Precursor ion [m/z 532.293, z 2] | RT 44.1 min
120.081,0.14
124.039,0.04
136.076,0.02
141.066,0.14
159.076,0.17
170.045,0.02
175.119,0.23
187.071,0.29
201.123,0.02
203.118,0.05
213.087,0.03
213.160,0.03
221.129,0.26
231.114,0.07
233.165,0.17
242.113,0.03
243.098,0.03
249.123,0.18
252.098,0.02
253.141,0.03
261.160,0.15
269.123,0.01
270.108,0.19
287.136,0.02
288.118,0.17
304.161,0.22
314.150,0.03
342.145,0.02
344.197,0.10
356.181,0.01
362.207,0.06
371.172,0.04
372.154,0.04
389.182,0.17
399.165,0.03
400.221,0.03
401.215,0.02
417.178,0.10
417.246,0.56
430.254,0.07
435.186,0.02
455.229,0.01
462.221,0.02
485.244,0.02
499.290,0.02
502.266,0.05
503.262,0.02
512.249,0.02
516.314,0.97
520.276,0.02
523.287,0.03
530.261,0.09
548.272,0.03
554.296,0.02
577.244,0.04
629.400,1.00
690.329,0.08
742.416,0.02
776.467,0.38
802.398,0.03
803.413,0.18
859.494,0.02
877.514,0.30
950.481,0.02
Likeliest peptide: GETFLVLER
Certainty: 99%
Not ruled out: none
Backbone bonds with an ion: 7 of 8 | Taxon: Homo sapiens
Interpreted peaks:
629.400: y5
516.314: y4
417.246: y3
776.467: y6
877.514: y7
187.071: b2
221.129: int TF-CO
175.119: y1
304.161: y2
270.108: b3-H2O
249.123: int TF
233.165: int FL-CO
159.076: a2
288.118: b3
261.160: int FL
120.081: imm. F
417.178: b4-H2O
344.197: int TFL-H2O
530.261: b5-H2O
430.254: y7-H2O 2+
231.114: int TF-H2O
362.207: int TFL
523.287: p-H2O 2+
548.272: b5
400.221: y3-NH3
213.160: int LV
742.416: b7-H2O
520.276: a5
435.186: b4
499.290: y4-NH3
287.136: y2-NH3

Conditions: Species sampled: Homo sapiens. Tandem mass spectra were obtained by HCD.